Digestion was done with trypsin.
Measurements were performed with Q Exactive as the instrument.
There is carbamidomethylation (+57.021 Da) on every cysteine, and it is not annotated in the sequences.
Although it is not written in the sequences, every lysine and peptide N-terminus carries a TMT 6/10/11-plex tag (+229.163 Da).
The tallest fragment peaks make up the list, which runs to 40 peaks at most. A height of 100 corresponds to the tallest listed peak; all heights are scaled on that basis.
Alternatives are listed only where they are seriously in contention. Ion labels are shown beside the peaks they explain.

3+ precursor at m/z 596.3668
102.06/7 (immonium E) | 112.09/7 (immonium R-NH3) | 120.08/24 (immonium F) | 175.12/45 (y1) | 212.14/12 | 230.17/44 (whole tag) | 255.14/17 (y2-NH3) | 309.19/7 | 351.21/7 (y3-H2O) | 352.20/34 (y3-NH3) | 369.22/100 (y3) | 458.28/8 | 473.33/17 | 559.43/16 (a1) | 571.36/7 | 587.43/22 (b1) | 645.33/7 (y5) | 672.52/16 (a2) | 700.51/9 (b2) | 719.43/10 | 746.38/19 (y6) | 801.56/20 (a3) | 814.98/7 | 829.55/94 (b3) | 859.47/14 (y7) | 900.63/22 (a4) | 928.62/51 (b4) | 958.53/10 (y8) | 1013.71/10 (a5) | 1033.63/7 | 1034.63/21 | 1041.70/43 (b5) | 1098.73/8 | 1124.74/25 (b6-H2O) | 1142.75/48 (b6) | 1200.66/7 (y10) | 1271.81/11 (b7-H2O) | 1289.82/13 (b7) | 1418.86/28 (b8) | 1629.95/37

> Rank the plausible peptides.
KIEVITFEPPR
Est. probability: 99%

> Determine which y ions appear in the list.
y1, y3, y5, y6, y7, y8 and y10.